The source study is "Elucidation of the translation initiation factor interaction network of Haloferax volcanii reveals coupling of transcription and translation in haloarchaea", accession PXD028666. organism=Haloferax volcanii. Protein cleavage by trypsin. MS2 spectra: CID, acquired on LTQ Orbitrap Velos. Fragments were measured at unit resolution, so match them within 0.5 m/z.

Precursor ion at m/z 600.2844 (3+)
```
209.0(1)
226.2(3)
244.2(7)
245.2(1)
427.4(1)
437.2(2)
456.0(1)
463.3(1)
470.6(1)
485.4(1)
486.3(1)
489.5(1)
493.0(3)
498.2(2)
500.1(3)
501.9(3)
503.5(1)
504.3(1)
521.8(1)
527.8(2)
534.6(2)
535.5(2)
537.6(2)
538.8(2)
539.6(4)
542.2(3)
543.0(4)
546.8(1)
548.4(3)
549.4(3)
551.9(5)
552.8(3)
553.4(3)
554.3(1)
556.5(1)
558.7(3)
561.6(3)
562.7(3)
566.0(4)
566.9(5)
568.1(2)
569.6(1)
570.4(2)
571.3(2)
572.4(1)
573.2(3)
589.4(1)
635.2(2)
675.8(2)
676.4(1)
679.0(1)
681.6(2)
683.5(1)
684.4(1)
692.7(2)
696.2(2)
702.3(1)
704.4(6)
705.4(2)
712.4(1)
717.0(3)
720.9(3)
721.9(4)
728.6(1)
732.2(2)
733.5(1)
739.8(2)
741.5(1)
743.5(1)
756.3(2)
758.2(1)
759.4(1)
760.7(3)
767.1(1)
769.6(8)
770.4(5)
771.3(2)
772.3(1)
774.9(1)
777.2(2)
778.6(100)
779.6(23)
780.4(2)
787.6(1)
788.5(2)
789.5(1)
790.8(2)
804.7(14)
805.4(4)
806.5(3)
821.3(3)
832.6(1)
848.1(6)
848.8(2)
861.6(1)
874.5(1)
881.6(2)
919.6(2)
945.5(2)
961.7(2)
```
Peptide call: DMADVDRAAHSGTLDPK
Match confidence: high, 98%
Not ruled out: none close
Calculated mass: 1797.8316 Da
Precursor mass error: -0.1 ppm
Intensity explained: 32%
Species: Haloferax volcanii
Labelled peaks: 244.2 (y2) | 573.2 (y5) | 720.9 (b14(2+)) | 778.6 (b15(2+))